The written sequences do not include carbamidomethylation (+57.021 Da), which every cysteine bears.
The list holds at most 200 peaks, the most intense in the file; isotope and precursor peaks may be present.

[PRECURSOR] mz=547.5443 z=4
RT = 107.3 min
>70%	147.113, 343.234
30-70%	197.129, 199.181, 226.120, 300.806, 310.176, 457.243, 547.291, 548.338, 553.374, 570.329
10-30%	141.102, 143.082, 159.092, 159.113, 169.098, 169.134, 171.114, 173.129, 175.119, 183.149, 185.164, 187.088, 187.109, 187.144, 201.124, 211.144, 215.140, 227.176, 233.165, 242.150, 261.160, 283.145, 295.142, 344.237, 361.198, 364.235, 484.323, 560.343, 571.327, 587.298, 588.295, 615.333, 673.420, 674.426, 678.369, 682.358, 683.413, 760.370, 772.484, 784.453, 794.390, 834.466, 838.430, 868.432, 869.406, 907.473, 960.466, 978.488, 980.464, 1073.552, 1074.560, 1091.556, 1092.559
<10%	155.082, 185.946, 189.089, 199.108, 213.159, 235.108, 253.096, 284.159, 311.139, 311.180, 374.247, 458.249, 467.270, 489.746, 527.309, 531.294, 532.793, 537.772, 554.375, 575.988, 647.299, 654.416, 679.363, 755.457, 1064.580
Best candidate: AAVVHHFESLPAGSTLIFYK
Assignment confidence: very high
Elemental formula: C104H155N25O27
Mass error: -2.0 ppm
Source protein: Torsin-1A-interacting protein 2 (Tor1aip2, Q6P752)
Position in protein: 469-488
Order not fixed by the main ion series: V4-H6, F7-S9, P11-S14
Fragment ions:
143.08 b2
147.11 y1
226.12 int PAG
242.15 b3
310.18 y2
311.18 y2 13C
374.25 int LIF
457.24 y3
458.25 y3 13C
489.75 b9²⁺
570.33 y4
571.33 y4 13C
615.33 b6
682.36 y18³⁺
683.41 y5
784.45 y6
960.47 b9-H2O
978.49 b9
1073.55 b10-H2O
1074.56 b10-H2O 13C
1091.56 b10
1092.56 b10 13C

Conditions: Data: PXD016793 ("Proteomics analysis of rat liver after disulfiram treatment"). The sample analysed here came from Rattus norvegicus. Sample details: strain: Sprague-Dawley; material: liver; treatment: disulfiram; dose: 100 mg/kg body weight; medium: standard diet; time: 12 weeks. Proteins were subjected to digestion with trypsin. Instrument and fragmentation method: Q Exactive, HCD.